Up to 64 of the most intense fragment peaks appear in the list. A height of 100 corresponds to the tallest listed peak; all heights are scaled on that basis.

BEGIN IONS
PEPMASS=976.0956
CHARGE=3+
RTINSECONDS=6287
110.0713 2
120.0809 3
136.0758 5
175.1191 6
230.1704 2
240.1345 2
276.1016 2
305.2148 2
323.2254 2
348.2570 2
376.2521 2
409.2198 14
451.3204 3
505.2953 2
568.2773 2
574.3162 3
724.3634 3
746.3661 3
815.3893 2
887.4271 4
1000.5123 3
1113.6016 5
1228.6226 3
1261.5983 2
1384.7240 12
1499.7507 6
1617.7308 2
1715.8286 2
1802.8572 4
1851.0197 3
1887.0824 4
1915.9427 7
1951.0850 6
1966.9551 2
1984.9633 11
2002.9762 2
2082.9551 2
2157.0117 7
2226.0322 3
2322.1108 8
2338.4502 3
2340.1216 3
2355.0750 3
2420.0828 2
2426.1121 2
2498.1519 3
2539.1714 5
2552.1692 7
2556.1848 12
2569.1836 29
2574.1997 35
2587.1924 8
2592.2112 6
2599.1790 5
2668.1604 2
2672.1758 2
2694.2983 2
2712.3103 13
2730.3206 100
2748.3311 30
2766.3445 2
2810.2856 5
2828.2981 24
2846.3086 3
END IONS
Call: (tmtpro)-AES(ph)GDS(ph)LSSEDRDLLYSIDAYR 95%
Intensity explained: 23% | Bond coverage: 15 of 21 | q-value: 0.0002 | Measured neutral mass: 2925.265 Da | Order not fixed by the main ion series: S3-D5, S9-E10, S17-D19, A20-Y21
Ion assignments:
175.1191  y1 +R
409.2198  y3 +AY
724.3634  y6 +SID
887.4271  y7 +Y
1000.5123  y8 +L
1113.6016  y9 +L
1228.6226  y10 +D
1384.7240  y11 +R
1499.7507  y12 +D
1715.8286  y14 +SE
1802.8572  y15 +S
1915.9427  y16 +L
2082.9551  y17 +S(ph)
376.2521  b1 +(tmtpro)-A
505.2953  b2 +E
1984.9633  y17-98
2157.0117  y19-98
574.3162  b3-98
746.3661  b5-98
2420.0828  b19-98
348.2570  a1
136.0758  imm(Y)
305.2148  cleaved tag

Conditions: Sample origin: Rattus norvegicus. The peptides result from digestion with trypsin. The measurements were made on Q Exactive HF.